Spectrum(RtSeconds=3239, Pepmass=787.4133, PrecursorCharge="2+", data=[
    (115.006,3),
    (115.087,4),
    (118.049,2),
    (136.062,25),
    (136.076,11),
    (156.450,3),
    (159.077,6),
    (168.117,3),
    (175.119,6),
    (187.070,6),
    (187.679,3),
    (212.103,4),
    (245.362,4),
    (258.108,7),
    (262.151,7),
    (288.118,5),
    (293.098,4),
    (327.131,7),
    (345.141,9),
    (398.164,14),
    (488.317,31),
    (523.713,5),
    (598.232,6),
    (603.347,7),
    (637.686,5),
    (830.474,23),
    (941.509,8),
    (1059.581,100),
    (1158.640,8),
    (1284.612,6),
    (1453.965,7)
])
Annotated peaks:
* 175.119 = y1 +R
* 262.151 = y2 +S
* 488.317 = y4 +II
* 603.347 = y5 +D
* 830.474 = y7 +NL
* 1059.581 = y9 +TQ
* 1158.640 = y10 +V
* 159.077 = b2 +GT
* 345.141 = b4 +AD
* 941.509 = y8-NH3
* 212.103 = b3-H2O
* 327.131 = b4-H2O
* 398.164 = b5-H2O
* 187.070 = internal AD
* 258.108 = internal ADA
* 288.118 = internal TAD
Peptide call: GTADAVTQNLDIISR
Match probability: 99%
Molecular formula: C65H112N20O25
Theoretical neutral mass: 1572.8107 Da
Mass error: +0.8 ppm
Neutral mass: 1572.812 Da

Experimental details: Digestion enzyme: trypsin.